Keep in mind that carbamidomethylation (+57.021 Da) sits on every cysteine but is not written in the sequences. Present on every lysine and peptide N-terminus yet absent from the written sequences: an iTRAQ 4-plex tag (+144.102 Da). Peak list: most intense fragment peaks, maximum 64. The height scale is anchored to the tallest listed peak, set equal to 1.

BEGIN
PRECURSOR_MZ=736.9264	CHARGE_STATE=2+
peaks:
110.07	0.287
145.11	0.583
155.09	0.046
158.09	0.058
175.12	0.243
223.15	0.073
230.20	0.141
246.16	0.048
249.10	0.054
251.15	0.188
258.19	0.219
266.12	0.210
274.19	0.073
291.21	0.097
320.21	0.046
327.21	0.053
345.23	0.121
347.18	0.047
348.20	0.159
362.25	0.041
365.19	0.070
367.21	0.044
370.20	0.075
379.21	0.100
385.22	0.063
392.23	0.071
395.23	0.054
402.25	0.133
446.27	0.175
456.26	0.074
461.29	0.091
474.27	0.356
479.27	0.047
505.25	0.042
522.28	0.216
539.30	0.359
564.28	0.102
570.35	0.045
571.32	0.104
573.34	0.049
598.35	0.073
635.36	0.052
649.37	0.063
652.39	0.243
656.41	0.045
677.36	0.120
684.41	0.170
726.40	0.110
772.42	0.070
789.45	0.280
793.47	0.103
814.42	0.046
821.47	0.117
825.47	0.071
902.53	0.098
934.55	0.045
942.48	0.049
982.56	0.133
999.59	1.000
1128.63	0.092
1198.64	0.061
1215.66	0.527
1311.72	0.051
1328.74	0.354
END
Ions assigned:
- 999.59: y8
- 145.11: intact tag
- 1215.66: y10
- 539.30: y4
- 474.27: b3
- 110.07: immonium H
- 789.45: y6
- 652.39: y5
- 175.12: y1
- 258.19: b1
- 522.28: y4-17
- 266.12: int HQ
- 251.15: int LH
- 446.27: a3
- 684.41: b5
- 348.20: int PLH
- 230.20: a1
- 402.25: y3
- 982.56: y8-17
- 345.23: b2
- 821.47: b6
- 726.40: int PLHIHQ
- 571.32: b4
- 793.47: a6
- 379.21: int IHQ
- 902.53: y7
- 1128.63: y9
- 461.29: int PLHI
- 456.26: b3-18
- 223.15: int LH-28
- 598.35: int PLHIH
- 274.19: y2
- 772.42: y6-17
- 365.19: int HQV
- 385.22: y3-17
- 1198.64: y10-17
- 158.09: y1-17
- 395.23: y6(2+)
- 327.21: b2-18
- 635.36: y5-17
- 656.41: a5
- 934.55: b7
Proposed sequence: ISEPLHIHQVR, probability 99%
Monoisotopic mass: 1471.8381 Da
Explained intensity: 82%
Bond coverage: 10 of 10
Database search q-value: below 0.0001
Source protein: Acyl-coenzyme A thioesterase 9, mitochondrial (Acot9, Q9R0X4)
Taxon: Mus musculus
Observed mass: 1471.838 Da
Stretches of unproven order: none

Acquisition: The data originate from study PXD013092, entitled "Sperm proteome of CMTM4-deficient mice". The sample derives from Mus musculus. Sample conditions: material: sperm; itraq mix: Cmtm4 knockout and wild type. Protease for the digest: trypsin. Instrument = Q Exactive.